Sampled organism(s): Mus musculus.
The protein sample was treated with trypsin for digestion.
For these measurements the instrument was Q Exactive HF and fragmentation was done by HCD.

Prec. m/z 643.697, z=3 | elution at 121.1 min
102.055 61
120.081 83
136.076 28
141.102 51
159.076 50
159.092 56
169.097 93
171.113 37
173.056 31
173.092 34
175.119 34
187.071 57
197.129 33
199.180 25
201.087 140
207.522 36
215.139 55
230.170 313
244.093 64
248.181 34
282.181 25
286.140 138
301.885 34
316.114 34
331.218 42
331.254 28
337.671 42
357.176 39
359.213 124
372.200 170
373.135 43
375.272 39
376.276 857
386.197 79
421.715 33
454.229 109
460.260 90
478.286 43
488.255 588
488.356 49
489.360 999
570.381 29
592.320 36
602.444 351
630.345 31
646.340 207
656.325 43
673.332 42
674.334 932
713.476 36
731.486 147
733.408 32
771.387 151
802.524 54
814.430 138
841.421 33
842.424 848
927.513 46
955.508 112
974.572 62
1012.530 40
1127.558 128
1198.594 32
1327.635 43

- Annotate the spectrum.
  376.276 [y1 +K[+229.1629]], 489.360 [y2 +L], 602.444 [y3 +I], 731.486 [y4 +E], 802.524 [y5 +A], 974.572 [y7 +GD], 359.213 [b1 +[+229.1629]-E], 488.255 [b2 +E], 674.334 [b3 +W], 771.387 [b4 +P], 842.424 [b5 +A], 955.508 [b6 +L], 1012.530 [b7 +G], 1127.558 [b8 +D], 1198.594 [b9 +A], 1327.635 [b10 +E], 713.476 [y4-H2O], 656.325 [b3-H2O], 331.218 [a1], 460.260 [a2], 646.340 [a3], 814.430 [a5], 927.513 [a6], 141.102 [internal PA-CO], 159.076 [internal DA-CO], 169.097 [internal PA], 171.113 [internal LG], 173.056 [internal GD], 173.092 [internal AE-CO], 187.071 [internal DA], 201.087 [internal AE], 244.093 [internal GDA], 282.181 [internal PAL], 286.140 [internal LGD], 316.114 [internal DAE], 357.176 [internal ALGD], 373.135 [internal GDAE], 454.229 [internal PALGD], 102.055 [imm(E)], 159.092 [imm(W)], 230.170 [cleaved tag]

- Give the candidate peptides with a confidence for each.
  [+229.1629]-EEWPALGDAEILK[+229.1629] (prob. 0.99)

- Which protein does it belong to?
  Dystrophin (Dmd, P11531), residues 1075 to 1087; it is shared, with other genes numbering 1.

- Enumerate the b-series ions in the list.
  b1, b2, b3, b4, b5, b6, b7, b8, b9 and b10.